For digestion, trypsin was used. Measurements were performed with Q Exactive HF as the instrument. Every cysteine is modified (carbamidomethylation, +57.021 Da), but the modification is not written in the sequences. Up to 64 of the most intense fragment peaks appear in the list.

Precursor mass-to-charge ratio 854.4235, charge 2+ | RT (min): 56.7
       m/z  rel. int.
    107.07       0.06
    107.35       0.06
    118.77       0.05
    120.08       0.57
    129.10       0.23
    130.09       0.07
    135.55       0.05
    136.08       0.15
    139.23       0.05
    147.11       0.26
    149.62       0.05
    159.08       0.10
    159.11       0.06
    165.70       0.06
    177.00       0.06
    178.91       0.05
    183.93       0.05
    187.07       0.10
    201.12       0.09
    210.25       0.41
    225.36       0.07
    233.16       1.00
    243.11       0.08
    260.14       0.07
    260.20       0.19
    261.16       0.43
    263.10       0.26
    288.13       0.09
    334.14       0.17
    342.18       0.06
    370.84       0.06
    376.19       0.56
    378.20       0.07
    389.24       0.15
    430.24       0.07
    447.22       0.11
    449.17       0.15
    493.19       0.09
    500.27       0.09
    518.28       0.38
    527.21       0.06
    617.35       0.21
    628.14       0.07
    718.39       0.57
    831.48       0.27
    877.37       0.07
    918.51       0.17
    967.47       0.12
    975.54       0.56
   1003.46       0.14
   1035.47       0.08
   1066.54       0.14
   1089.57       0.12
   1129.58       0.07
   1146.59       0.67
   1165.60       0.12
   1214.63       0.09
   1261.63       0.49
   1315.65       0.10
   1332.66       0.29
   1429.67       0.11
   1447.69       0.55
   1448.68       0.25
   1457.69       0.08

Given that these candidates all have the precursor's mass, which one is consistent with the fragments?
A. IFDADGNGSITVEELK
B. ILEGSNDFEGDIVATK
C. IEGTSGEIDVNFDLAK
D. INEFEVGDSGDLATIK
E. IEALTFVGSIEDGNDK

A, sequence IFDADGNGSITVEELK. b and y ions with a match: 18 for A, 2 for B, 1 for C, 3 for D and 5 for E.

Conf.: 99%
Peak assignments: 120.08 = F immonium, 129.10 = y1-H2O, 130.09 = y1-NH3, 147.11 = y1, 159.08 = internal DA-CO, 187.07 = internal DA, 201.12 = internal SI, 233.16 = a2, 260.20 = y2, 261.16 = b2, 263.10 = internal FD, 334.14 = internal FDA, 376.19 = b3, 389.24 = y3, 447.22 = b4, 449.17 = internal FDAD, 500.27 = y4-H2O, 518.28 = y4, 617.35 = y5, 718.39 = y6, 831.48 = y7, 877.37 = b9, 918.51 = y8, 975.54 = y9, 1089.57 = y10, 1129.58 = y11-NH3, 1146.59 = y11, 1261.63 = y12, 1332.66 = y13, 1429.67 = y14-H2O, 1447.69 = y14
Likely interfering peptide: SVGDGEVVEFDVVSGSK, charge 2, m/z 855.41; its peaks: 378.20 = y4, 967.47 = y9, 1066.54 = y10, 1165.60 = y11